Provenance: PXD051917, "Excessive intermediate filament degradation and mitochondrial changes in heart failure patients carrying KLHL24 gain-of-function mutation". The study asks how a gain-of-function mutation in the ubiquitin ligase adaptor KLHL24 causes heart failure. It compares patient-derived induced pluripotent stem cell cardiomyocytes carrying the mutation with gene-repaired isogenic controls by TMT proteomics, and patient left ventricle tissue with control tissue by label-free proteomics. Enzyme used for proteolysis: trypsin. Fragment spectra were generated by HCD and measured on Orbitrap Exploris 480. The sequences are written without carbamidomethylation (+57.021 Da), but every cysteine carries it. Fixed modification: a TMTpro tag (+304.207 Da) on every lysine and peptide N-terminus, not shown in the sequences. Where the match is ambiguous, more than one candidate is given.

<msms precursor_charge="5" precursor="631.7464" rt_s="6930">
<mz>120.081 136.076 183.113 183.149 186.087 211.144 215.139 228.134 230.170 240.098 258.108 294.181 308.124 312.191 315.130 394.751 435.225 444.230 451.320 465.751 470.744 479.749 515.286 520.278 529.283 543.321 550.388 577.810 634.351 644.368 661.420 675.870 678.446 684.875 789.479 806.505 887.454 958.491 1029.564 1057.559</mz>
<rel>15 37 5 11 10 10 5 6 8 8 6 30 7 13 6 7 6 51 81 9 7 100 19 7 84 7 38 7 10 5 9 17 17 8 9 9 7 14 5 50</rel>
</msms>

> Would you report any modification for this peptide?
No, none to report.

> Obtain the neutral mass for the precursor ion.
3153.696 Da = 5 × (m/z − 1.00728).

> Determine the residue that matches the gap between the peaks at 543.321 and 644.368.
The step is 101.047; threonine (T) has residue mass 101.048 and matches it.

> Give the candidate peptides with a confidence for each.
THTQDAVPLTLGQEFSGYVQQVK
Match confidence: 99%

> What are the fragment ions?
- y1, 451.320
- y2, 550.388
- y3, 678.446
- y4, 806.505
- b2, 543.321
- b3, 644.368
- b5, 887.454
- b5 2+, 444.230
- b6, 958.491
- b6 2+, 479.749
- b7, 1057.559
- b7 2+, 529.283
- b8 2+, 577.810
- b9 2+, 634.351
- b10 2+, 684.875
- y3-NH3, 661.420
- y4-NH3, 789.479
- b5-H2O 2+, 435.225
- b6-H2O 2+, 470.744
- b7-H2O 2+, 520.278
- b10-H2O 2+, 675.870
- a7, 1029.564
- internal PL-CO, 183.149
- internal GQ, 186.087
- internal PL, 211.144
- internal LT, 215.139
- internal VQ, 228.134
- internal QE-H2O, 240.098
- internal QE, 258.108
- internal PLT-H2O, 294.181
- internal SGY, 308.124
- internal PLT, 312.191
- internal QDA, 315.130
- imm(F), 120.081
- imm(Y), 136.076

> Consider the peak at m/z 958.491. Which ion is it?
m/z 958.491: b6, the first 6 residues (THTQDA), charge 1+.

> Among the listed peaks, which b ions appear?
b2, b3, b5, b6, b7, b8, b9 and b10.

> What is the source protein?
Fumarate hydratase, mitochondrial (FH, P07954), residues 234 to 256.

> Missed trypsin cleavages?
The peptide contains none.